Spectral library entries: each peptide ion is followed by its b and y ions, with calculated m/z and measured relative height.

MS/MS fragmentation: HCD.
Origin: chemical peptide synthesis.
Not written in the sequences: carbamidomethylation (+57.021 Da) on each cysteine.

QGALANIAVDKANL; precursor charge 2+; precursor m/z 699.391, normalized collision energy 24
132.102,0.120 (y1);186.087,0.200 (b2);246.145,0.250 (y2);257.124,0.390 (b3);370.208,0.250 (b4)
441.246,0.220 (b5);445.277,0.150 (y4);555.289,0.140 (b6);560.304,0.370 (y5);576.822,0.080 (b12²⁺)
633.844,0.300 (b13²⁺);659.372,0.320 (y6);668.373,0.190 (b7);730.409,1.000 (y7);739.410,0.140 (b8)
838.478,0.140 (b9);843.493,0.250 (y8);953.505,0.070 (b10);957.536,0.470 (y9);1028.573,0.380 (y10)
1141.658,0.200 (y11);1152.637,0.090 (b12);1212.695,0.060 (y12);1269.716,0.080 (y13)

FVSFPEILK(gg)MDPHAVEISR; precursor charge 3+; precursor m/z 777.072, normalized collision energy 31
175.119,0.110 (y1);247.144,0.350 (b2);334.176,0.200 (b3);406.225,0.060 (y7²⁺);454.751,0.430 (y8²⁺)
504.278,0.070 (y4);577.785,0.040 (y10²⁺);674.383,0.170 (y6);698.854,0.070 (y11²⁺);755.396,0.180 (y12²⁺)
811.938,0.130 (y13²⁺);908.495,0.610 (y8);913.469,0.080 (b15²⁺);924.985,1.000 (y15²⁺);977.990,0.090 (b16²⁺)
998.520,0.070 (y16²⁺);1023.522,0.160 (y9);1042.036,0.390 (y17²⁺);1154.562,0.150 (y10);1396.700,0.090 (y11)

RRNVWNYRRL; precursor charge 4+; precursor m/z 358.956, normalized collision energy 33
132.102,0.224 (y1);157.108,0.428 (b2²⁺);214.130,0.449 (b3²⁺);263.664,0.326 (b4²⁺);288.203,0.347 (y2)
304.187,0.143 (y4²⁺);356.704,0.184 (b5²⁺);361.209,0.510 (y5²⁺);382.541,0.102 (b8³⁺);413.725,0.449 (b6²⁺)
426.239,0.143 (y9³⁺);454.248,1.000 (y6²⁺);495.257,0.204 (b7²⁺);503.783,0.347 (y7²⁺);560.804,0.204 (y8²⁺)

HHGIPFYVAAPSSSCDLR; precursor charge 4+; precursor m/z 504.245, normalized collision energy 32
175.119,0.160 (y1);223.119,0.020 (b4²⁺);271.645,0.230 (b5²⁺);275.125,0.280 (b2);282.134,0.090 (y4²⁺)
288.203,0.760 (y2);325.650,0.090 (y5²⁺);332.147,0.130 (b3);345.180,0.070 (b6²⁺);369.166,0.020 (y6²⁺)
403.230,0.240 (y3);426.711,0.490 (b7²⁺);445.231,1.000 (b4);461.208,0.550 (y8²⁺);476.245,0.450 (b8²⁺)
496.727,0.050 (y9²⁺);511.764,0.260 (b9²⁺);542.283,0.030 (b5);547.283,0.080 (b10²⁺);563.261,0.380 (y4)
626.305,0.010 (y17³⁺);650.293,0.330 (y5);689.352,0.590 (b6);737.325,0.360 (y6);824.357,0.360 (y7)
852.415,0.430 (b7);921.409,0.360 (y8);951.484,0.070 (b8);992.447,0.040 (y9);1022.521,0.050 (b9)
1063.484,0.060 (y10);1093.558,0.080 (b10)

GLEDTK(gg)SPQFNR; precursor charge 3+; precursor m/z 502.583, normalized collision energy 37
171.113,0.200 (b2);175.119,0.160 (y1);289.162,0.100 (y2);300.155,0.020 (b3);331.174,0.120 (y5²⁺)
436.230,0.320 (y3);495.759,0.020 (y7²⁺);516.230,0.010 (b5);564.289,0.210 (y4);661.342,1.000 (y5)
748.374,0.670 (y6);758.368,0.030 (b6);990.512,0.060 (y7);1091.559,0.020 (y8)